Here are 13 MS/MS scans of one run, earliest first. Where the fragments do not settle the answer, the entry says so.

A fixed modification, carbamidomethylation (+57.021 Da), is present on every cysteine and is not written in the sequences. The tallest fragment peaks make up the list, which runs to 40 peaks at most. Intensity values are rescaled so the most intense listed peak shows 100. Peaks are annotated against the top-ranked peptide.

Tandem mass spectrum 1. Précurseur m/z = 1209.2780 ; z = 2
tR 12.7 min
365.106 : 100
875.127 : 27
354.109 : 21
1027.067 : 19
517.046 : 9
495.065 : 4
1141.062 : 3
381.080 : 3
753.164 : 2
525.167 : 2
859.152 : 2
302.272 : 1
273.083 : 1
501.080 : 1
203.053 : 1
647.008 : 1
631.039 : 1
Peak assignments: none
Best candidate: unidentified

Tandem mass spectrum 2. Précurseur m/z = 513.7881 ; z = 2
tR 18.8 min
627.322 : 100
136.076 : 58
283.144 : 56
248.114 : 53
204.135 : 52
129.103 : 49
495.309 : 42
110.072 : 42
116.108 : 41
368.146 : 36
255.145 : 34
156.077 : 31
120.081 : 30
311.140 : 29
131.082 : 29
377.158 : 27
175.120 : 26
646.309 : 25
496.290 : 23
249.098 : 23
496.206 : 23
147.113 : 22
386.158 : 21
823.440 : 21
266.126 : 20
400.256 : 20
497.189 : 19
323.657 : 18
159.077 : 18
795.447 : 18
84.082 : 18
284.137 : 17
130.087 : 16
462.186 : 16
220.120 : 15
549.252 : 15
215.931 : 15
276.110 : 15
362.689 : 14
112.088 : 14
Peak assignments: 84.082 Imm-K-NH3 | 112.088 Imm-R-NH3 | 129.103 y1-H2O | 130.087 y1-NH3 | 147.113 y1 | 204.135 y2 | 362.689 b7++ | 400.256 y4 | 627.322 b6 | 795.447 a8 | 823.440 b8
Best candidate: RAPSTNPVGK
Reliability: fair

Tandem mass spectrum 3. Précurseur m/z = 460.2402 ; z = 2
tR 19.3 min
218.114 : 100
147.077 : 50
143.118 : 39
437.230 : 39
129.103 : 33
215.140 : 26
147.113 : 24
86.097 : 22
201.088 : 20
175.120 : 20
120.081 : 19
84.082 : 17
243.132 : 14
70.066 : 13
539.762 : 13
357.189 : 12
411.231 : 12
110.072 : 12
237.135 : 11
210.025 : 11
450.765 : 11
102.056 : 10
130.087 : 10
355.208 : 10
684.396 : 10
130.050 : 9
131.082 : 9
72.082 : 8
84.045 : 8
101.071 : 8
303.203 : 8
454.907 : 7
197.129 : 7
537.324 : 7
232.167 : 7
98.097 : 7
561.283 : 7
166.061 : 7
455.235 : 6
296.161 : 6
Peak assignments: none
Best candidate: not identified

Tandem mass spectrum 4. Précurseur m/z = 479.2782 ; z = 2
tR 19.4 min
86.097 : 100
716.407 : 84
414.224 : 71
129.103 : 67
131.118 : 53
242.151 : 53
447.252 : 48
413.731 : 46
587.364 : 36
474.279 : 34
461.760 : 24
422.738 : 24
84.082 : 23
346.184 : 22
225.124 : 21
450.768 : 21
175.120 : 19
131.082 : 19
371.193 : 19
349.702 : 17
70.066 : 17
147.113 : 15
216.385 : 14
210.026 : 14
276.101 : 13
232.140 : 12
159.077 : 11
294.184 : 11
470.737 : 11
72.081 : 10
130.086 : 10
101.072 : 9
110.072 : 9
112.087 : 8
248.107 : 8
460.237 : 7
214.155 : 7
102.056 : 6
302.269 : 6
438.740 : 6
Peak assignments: 84.082 Imm-K-NH3 | 86.097 Imm-L/I | 101.072 Imm-Q | 102.056 Imm-E | 112.087 Imm-R-NH3 | 175.120 y1 | 214.155 a2 | 225.124 b2-NH3 | 232.140 y2 | 242.151 b2 | 294.184 y5++ | 346.184 y3 | 349.702 y6-H2O++ | 371.193 b3 | 413.731 y7-H2O++ | 414.224 y7-NH3++ | 422.738 y7++ | 474.279 y4 | 587.364 y5 | 716.407 y6
Best candidate: LQELKNGR
Reliability: tentative
Also possible: LQEIKNGR (tentative)
I/L variants: identical fragment masses.

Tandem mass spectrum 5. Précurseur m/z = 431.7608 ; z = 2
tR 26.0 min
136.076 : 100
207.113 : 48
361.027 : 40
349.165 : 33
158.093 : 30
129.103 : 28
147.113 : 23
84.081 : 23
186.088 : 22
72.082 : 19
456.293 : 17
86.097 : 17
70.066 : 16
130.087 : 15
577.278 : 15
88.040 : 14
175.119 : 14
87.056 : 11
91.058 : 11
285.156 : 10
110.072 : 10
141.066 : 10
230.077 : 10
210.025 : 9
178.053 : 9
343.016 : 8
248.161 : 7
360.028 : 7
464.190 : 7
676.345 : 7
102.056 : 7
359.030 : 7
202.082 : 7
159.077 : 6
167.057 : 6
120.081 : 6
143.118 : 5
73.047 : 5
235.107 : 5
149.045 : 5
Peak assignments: 70.066 Imm-P | 72.082 Imm-V | 84.081 Imm-K-NH3 | 86.097 Imm-L/I | 129.103 y1-H2O | 130.087 y1-NH3 | 136.076 Imm-Y | 147.113 y1 | 456.293 b4
Best candidate: RSIVPYK
Reliability: tentative

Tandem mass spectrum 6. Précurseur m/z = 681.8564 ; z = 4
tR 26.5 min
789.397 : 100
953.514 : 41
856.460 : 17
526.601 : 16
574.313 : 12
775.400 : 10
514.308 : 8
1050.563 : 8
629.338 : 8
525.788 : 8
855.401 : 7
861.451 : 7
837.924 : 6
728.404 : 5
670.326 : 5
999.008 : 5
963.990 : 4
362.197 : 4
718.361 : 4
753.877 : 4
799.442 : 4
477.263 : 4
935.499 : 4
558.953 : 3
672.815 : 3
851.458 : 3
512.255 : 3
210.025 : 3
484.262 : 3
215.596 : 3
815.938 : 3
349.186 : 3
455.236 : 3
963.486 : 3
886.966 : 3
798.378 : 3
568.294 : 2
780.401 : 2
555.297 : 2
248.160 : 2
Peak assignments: none
Best candidate: unknown

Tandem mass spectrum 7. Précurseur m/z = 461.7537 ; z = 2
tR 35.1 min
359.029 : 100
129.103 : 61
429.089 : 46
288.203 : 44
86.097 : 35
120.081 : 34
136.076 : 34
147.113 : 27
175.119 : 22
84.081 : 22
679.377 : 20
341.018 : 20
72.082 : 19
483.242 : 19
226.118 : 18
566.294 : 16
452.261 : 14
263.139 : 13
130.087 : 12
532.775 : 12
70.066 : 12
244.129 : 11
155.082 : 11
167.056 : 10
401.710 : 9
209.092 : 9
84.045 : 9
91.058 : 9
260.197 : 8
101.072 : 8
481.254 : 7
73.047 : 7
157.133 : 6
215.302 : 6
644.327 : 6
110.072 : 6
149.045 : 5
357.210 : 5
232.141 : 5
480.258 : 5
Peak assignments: 84.081 Imm-K-NH3 | 86.097 Imm-L/I | 136.076 Imm-Y | 175.119 y1 | 226.118 b2-H2O | 244.129 b2 | 288.203 y2 | 357.210 b3 | 566.294 y4 | 679.377 y5
Best candidate: DKLYDLR
Reliability: tentative

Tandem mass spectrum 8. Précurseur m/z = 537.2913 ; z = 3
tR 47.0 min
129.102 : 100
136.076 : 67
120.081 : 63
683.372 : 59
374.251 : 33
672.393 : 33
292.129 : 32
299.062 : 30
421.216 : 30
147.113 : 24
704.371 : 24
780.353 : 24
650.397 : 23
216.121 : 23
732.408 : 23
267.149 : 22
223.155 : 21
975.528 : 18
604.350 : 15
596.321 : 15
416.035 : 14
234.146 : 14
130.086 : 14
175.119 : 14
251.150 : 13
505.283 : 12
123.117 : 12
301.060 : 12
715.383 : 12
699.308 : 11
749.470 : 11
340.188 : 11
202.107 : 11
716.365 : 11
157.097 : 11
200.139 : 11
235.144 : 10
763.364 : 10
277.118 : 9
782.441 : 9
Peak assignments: 120.081 Imm-F | 129.102 y1-H2O | 130.086 y1-NH3 | 147.113 y1 | 200.139 b2 | 650.397 y5
Best candidate: AKFEELNQDLFKK
Reliability: fair

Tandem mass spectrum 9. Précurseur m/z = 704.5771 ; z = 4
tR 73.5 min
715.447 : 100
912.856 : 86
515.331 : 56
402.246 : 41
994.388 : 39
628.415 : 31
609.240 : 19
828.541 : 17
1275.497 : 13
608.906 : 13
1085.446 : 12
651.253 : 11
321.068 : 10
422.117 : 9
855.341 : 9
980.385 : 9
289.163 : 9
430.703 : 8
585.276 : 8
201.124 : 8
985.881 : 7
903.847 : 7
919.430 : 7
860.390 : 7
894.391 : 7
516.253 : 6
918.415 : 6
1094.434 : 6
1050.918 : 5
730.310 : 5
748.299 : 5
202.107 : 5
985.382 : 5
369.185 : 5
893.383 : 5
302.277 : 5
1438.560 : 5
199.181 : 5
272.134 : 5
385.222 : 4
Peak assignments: none
Best candidate: no peptide assigned

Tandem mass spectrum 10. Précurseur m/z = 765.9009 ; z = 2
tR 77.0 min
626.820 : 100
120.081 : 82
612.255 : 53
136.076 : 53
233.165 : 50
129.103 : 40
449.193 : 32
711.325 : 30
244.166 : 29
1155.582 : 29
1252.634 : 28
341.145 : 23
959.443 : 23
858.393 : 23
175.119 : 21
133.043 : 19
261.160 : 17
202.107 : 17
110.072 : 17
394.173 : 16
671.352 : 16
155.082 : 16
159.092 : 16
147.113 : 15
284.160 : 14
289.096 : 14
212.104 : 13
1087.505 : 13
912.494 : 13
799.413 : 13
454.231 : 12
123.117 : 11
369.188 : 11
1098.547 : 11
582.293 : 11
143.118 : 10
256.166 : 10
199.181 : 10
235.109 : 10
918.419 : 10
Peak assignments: none
Best candidate: unassigned

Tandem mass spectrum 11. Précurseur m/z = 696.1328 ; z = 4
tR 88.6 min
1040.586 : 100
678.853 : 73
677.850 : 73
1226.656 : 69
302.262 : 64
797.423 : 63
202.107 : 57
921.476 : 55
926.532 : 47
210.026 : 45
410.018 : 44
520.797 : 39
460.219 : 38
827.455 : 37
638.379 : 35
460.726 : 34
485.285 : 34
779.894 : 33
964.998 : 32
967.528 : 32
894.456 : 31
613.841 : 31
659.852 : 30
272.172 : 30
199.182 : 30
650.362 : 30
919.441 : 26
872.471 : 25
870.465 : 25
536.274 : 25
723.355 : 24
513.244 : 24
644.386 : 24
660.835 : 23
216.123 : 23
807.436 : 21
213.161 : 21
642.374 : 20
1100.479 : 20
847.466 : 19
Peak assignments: 520.797 y9++ | 613.841 y10++ | 642.374 b6 | 827.455 b8 | 870.465 y15-NH3++ | 926.532 b9 | 967.528 b18-H2O++ | 1040.586 y9 | 1226.656 y10
Best candidate: VKSDLVQGVVGSWTVWPLAHTINFK
Reliability: tentative

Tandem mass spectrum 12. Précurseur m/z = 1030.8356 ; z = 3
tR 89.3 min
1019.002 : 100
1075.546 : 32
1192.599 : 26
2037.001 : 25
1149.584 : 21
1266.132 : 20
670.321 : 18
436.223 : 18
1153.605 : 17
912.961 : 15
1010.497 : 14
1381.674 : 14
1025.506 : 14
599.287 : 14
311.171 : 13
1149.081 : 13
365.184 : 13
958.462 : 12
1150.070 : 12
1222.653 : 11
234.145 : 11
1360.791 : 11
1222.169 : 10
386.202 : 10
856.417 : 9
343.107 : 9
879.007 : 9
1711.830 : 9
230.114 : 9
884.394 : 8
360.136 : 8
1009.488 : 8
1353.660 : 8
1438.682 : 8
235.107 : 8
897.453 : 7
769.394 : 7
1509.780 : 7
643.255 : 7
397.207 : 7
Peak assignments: 234.145 y2 | 311.171 b3-H2O | 365.184 y3 | 386.202 b4 | 436.223 y4 | 599.287 y5 | 670.321 y6 | 769.394 y7 | 856.417 y15++ | 897.453 y8 | 912.961 y16++ | 1025.506 y9 | 1153.605 y10 | 1381.674 y24++ | 1509.780 y13 | 1711.830 y15
Best candidate: VTQGCFSFLPD(me)LSDDQIKQQVAYAMSK
Reliability: firm
Monoisotopic mass: 3089.4838 Da

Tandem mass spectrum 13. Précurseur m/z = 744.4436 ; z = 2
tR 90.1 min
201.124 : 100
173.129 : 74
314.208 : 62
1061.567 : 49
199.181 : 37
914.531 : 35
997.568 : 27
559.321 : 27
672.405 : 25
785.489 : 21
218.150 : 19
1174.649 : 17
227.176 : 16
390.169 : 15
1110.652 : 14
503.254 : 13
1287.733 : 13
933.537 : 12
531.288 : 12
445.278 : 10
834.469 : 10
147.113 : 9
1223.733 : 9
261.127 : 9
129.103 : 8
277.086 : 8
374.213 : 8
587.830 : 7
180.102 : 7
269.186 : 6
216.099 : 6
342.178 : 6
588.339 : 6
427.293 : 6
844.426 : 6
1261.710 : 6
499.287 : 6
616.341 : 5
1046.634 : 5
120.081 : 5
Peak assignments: none
Best candidate: no reliable match
Some peaks fit a peptide that may have been co-isolated: TVLIM(ox)ELINNIAK [z=2] - 147.113 y1 | 201.124 b2 | 218.150 y2 | 314.208 b3 | 427.293 b4 | 445.278 y4 | 559.321 y5 | 672.405 y6 | 785.489 y7 | 914.531 y8 | 1061.567 y9 | 1174.649 y10 | 1287.733 y11

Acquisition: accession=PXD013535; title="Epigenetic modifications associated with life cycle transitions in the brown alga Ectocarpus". Source organism: Ectocarpus siliculosus. Recorded for this sample: strain: Ec32; material: histones from isolated nuclei; extract: acid-extracted histones, SDS-PAGE gel band, protease digest. Proteins were digested with trypsin. How were the spectra acquired? On Q Exactive HF-X, using HCD.